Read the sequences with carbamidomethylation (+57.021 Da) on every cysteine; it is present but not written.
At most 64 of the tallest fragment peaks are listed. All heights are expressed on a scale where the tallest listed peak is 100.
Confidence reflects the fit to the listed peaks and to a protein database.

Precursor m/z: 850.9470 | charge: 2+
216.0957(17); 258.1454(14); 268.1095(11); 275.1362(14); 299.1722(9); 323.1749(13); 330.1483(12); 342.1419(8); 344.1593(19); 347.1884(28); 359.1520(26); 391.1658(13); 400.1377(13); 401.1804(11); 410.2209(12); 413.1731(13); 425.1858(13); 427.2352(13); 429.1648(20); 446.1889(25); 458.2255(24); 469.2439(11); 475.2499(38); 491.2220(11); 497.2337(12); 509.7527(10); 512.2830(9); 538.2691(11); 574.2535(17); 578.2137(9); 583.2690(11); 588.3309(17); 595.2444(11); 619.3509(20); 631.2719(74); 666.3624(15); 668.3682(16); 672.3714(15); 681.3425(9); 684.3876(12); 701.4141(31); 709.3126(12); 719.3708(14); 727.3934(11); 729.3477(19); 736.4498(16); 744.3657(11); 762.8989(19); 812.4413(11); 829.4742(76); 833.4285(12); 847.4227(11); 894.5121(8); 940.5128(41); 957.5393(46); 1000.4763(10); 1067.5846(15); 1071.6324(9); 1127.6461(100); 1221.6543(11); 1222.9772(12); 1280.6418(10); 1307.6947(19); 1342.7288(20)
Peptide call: [+42.0106]-TSQSQGIQQLLQAEK (prob. 99%)
Modifications: acetylation on the N-terminus
Mass error: +3.2 ppm
Matched intensity: 61%
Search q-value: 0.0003
Protein's organism: Mus musculus
Measured neutral mass: 1699.879 Da
Residues the ladder does not order: T1-Q3, A13-K15
Assigned peaks: {"internal SQ": 216.0957, "y(2)-H2O": 258.1454, "internal QGI": 299.1722, "internal QSQ": 344.1593, "y(3)": 347.1884, "b(3)": 359.1520, "internal QSQG": 401.1804, "b(4)-NH3": 429.1648, "b(4)": 446.1889, "y(4)-NH3": 458.2255, "y(4)": 475.2499, "b(5)": 574.2535, "y(5)": 588.3309, "y(11)-H2O^2": 619.3509, "b(6)": 631.2719, "y(6)-NH3": 684.3876, "y(6)": 701.4141, "y(13)-NH3^2": 727.3934, "b(7)": 744.3657, "y(7)-NH3": 812.4413, "y(7)": 829.4742, "y(8)-NH3": 940.5128, "y(8)": 957.5393, "b(9)": 1000.4763, "y(10)": 1127.6461, "y(12)": 1342.7288}

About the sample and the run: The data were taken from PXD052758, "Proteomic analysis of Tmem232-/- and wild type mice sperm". The sample comes from Mus musculus. Experimental condition: material: sperm from caudal epididymis; time: 8 weeks old; multiplexed genotypes: Tmem232 knockout and wild type. The proteins had been digested by trypsin. The instrument in this experiment was timsTOF Pro. Multiply charged fragments may be listed at their singly charged m/z, since the data were charge-deconvoluted.